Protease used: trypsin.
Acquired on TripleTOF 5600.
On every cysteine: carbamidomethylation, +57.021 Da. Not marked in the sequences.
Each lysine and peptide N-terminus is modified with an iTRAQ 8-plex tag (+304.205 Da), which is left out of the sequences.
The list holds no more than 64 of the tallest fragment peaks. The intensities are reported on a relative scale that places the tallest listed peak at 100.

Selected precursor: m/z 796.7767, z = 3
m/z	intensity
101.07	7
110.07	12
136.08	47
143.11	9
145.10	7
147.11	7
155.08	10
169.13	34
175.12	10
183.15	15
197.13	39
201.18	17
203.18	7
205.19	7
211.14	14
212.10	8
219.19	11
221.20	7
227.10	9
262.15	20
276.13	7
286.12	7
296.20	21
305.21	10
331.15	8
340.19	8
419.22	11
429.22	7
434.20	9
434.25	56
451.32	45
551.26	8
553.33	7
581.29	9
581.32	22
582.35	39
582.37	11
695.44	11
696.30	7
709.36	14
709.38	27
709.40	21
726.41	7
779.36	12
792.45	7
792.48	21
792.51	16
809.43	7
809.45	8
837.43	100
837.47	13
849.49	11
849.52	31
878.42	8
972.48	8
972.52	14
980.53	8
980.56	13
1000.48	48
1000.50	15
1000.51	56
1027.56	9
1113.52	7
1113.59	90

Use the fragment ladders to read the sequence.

A precursor at m/z 796.7767 with charge 3+ means a neutral mass of 2387.308 Da.

y series, C-terminal residue first, counted from water plus a proton (19.018):
y1 451.32: +432.30 = K(+304.21)
y2 582.35: +131.03 = M
y3 695.44: +113.09 = L/I
y4 792.51: +97.07 = P
y5 849.52: +57.01 = G
y6 980.56: +131.04 = M
MH+ minus the last y ion: 1407.76 = a gap of unknown composition

The b-ion series, read from the N-terminus, with a start of 1.007 (one proton):
b1 434.25: +433.24 = E with the terminal +304.21
b2 581.32: +147.07 = F
b3 709.38: +128.06 = Q
b4 837.43: +128.05 = Q
b5 1000.50: +163.07 = Y
b6 1113.59: +113.09 = L/I

Across the two ladders, b 1113.59 to the complement of y 980.56: 295.17 = a gap of unknown composition

Together the steps give EFQQYL{295.17}MGPLMK, with each open stretch written as its mass. Each L may be isoleucine.

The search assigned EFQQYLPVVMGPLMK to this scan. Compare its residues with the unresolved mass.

Gap 295.17 -> PVV (295.190)
Calculated mass 2387.321 Da; observed 2387.308 Da.

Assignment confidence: 99%
Assignments:
136.08,Imm-Y
155.08,int. GP
169.13,int. PV-CO
183.15,int. LP-CO
197.13,int. PV
211.14,int. LP
276.13,int. FQ
286.12,int. MGP
296.20,int. PVV
305.21,cleaved tag
434.25,b1
451.32,y1
553.33,a2
581.32,b2
582.35,y2
695.44,y3
709.38,b3
792.51,y4
837.43,b4
849.52,y5
980.56,y6
1000.50,b5
1113.59,b6